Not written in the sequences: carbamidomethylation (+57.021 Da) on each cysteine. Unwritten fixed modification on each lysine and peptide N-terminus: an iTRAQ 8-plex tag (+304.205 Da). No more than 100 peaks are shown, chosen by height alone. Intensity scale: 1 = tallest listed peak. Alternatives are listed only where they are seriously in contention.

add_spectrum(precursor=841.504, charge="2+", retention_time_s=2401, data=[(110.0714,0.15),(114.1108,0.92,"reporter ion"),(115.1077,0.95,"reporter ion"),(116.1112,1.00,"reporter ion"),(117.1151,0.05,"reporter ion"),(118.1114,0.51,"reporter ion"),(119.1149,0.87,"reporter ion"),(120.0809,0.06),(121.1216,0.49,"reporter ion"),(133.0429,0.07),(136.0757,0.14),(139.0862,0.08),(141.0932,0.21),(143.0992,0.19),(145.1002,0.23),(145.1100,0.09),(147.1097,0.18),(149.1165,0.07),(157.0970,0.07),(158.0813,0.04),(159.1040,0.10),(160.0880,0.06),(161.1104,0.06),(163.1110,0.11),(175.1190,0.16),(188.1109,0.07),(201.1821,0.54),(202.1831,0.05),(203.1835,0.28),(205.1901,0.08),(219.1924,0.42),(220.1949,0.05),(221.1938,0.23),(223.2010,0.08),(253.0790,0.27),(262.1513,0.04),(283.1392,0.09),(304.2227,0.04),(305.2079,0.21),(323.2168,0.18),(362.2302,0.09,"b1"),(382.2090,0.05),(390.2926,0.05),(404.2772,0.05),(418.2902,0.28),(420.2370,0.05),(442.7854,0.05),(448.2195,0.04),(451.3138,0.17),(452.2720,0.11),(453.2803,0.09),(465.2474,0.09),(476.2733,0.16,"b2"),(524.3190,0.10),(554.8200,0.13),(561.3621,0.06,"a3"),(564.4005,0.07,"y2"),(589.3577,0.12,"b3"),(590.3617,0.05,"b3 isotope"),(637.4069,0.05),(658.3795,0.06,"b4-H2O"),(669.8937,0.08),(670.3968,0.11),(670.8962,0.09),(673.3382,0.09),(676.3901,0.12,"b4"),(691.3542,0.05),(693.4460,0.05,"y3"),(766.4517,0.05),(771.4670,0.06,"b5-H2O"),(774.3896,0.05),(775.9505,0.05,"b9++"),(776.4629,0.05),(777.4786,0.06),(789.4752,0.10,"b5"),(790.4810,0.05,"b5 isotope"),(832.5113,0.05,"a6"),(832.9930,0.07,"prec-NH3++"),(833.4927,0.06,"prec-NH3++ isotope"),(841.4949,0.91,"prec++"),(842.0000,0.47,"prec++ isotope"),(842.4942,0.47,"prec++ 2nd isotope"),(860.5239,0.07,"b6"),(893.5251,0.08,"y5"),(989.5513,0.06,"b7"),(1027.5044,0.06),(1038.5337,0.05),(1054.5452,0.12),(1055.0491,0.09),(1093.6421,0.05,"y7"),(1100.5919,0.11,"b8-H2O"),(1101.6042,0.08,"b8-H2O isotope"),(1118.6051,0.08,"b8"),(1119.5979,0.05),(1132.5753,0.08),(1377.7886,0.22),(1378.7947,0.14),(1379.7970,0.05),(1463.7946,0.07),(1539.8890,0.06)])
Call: GNLSIAEEKL
Estimated confidence: 99%
Mods: only the fixed ones; Chemical formula: C60[13C]14H128N18[15N]2O23; Intensity explained: 52%; Bond coverage: 9 of 9; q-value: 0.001; Protein: Secreted protein (C7M84_008065, A0A3R7MDK8); Protein positions: 208-217; Taxon: Penaeus vannamei; Order not fixed by the main ion series: none

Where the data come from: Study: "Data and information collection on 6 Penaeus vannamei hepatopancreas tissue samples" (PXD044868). The analysed material came from Penaeus vannamei. Conditions of this sample: material: hepatopancreas; treatment: white spot syndrome virus infection; time: 12 h post infection. The digesting enzyme was trypsin. Mass spectrometer: Q Exactive HF.